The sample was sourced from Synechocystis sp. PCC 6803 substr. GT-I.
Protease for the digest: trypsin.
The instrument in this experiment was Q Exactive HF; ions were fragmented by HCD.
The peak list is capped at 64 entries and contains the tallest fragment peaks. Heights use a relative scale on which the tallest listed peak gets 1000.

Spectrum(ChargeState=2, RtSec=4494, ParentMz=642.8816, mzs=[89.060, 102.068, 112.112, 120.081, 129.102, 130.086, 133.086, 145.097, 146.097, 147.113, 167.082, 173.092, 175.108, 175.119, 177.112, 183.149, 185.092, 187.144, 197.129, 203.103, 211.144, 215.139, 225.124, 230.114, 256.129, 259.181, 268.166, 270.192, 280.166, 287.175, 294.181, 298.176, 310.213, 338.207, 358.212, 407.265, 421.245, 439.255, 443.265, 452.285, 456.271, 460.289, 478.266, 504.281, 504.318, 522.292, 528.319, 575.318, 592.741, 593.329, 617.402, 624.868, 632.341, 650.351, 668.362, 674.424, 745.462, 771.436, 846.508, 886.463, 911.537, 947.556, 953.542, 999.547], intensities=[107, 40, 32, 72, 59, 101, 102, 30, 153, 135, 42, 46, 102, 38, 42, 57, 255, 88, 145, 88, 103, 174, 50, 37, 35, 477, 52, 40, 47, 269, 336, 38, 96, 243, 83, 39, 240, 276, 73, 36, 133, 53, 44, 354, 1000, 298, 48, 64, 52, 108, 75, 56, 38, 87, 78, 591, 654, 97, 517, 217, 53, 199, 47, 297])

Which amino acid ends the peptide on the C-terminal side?
K, that is, lysine.

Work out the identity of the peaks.
* 147.113 = y1
* 294.181 = y2
* 407.265 = y3
* 504.318 = y4
* 617.402 = y5
* 674.424 = y6
* 745.462 = y7
* 846.508 = y8
* 947.556 = y9
* 225.124 = b2
* 338.207 = b3
* 439.255 = b4
* 668.362 = b7
* 129.102 = y1-H2O
* 130.086 = y1-NH3
* 421.245 = b4-H2O
* 522.292 = b5-H2O
* 593.329 = b6-H2O
* 650.351 = b7-H2O
* 197.129 = a2
* 310.213 = a3
* 145.097 = TA-CO internal
* 173.092 = TA internal
* 175.108 = TT-CO internal
* 183.149 = LP-CO internal
* 185.092 = TT-H2O internal
* 187.144 = LT-CO internal
* 203.103 = TT internal
* 211.144 = LP internal
* 215.139 = LT internal
* 230.114 = TAG internal
* 268.166 = GLP internal
* 358.212 = PLF internal
* 120.081 = imm F

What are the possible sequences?
(pyro)-QLLTTAGLPLFK (confidence 99%)